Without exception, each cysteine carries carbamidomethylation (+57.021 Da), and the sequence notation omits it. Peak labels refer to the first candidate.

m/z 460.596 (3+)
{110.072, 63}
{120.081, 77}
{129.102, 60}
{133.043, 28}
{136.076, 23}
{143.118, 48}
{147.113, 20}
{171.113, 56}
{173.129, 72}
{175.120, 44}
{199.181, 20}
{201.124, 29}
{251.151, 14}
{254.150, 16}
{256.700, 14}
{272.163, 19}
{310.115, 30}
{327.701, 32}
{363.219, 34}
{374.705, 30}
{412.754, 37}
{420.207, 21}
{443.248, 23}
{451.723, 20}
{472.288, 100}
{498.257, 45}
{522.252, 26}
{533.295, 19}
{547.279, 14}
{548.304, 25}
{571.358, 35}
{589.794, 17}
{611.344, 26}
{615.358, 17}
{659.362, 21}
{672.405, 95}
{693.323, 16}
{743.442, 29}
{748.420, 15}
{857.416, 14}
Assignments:
y1 +K	147.113
y4 +SAD	420.207
y5 +L	533.295
y6 +C	693.323
b2^2 +KK	129.102
Imm-F	120.081
Imm-C(cam)	133.043
Proposed peptide: KKAVIFCLSADK [90%]
Modifications: only the fixed ones
Elemental formula: C62H106N16O17S
Calculated monoisotopic mass: 1378.7643 Da
Explained intensity: 18%
Backbone bonds with an ion: 5 of 11
Protein match: Destrin (Dstn, Q9R0P5)
Residues: 33-44
Precursor neutral mass: 1378.766 Da
Order not shown by the fragments: A3-F6, S9-D11

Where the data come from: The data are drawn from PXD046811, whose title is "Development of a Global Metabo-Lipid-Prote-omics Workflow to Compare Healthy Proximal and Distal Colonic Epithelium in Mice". Sample organism: Mus musculus. Sample conditions: genotype: wild type; health: healthy. The sample was digested using trypsin. Measured on Q Exactive HF-X (HCD).